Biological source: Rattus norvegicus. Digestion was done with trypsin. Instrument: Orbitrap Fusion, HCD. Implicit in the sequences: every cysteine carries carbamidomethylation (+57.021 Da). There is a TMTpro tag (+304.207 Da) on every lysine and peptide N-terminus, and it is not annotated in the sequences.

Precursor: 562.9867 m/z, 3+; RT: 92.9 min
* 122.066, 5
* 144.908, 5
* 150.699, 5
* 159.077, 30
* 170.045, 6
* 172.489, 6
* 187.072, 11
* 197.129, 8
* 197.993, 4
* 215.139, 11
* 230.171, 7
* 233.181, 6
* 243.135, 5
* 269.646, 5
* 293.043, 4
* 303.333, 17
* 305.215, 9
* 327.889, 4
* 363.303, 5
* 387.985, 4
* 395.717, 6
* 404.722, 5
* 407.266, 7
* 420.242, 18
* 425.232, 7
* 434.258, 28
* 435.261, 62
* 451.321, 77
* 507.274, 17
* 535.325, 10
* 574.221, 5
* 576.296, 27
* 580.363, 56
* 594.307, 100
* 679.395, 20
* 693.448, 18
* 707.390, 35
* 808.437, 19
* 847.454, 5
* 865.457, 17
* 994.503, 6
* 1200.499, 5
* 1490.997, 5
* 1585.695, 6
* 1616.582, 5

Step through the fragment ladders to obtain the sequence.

For precursor m/z 562.9867 and charge 3+: neutral mass 1685.938 Da.

Starting from water plus a proton (19.018), the y series reads from the C-terminus:
y1 451.321: +432.303 = K(+304.21)
y2 580.363: +129.042 = E
y3 693.448: +113.085 = L/I
Beyond the last y ion, up to the whole peptide (MH+): 993.50 = a gap, left open

b series, N-terminal residue first, counted from a proton (1.007):
b1 420.242: +419.235 = D with the terminal +304.21
b2 507.274: +87.032 = S
b3 594.307: +87.033 = S
b4 707.390: +113.083 = L/I
b5 808.437: +101.047 = T
b6 865.457: +57.020 = G
b7 994.503: +129.046 = E
From the final b ion to the whole peptide (MH+ minus water): 674.43 = a gap, left open

The matching peptide is DSSITGELEK; 1685.933 Da is its calculated mass. These steps cannot tell L from I.

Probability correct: 99%
Fragment annotation: b_3 = 594.307; y_1 = 451.321; y_2 = 580.363; b_4 = 707.390; internal TG = 159.077; b_3-H2O = 576.296; a_4 = 679.395; b_5 = 808.437; b_1 = 420.242; y_3 = 693.448; b_2 = 507.274; b_6 = 865.457; internal GE = 187.072; internal IT = 215.139; tag ion = 305.215; internal IT-H2O = 197.129; b_7 = 994.503; internal EL = 243.135; b_6-H2O = 847.454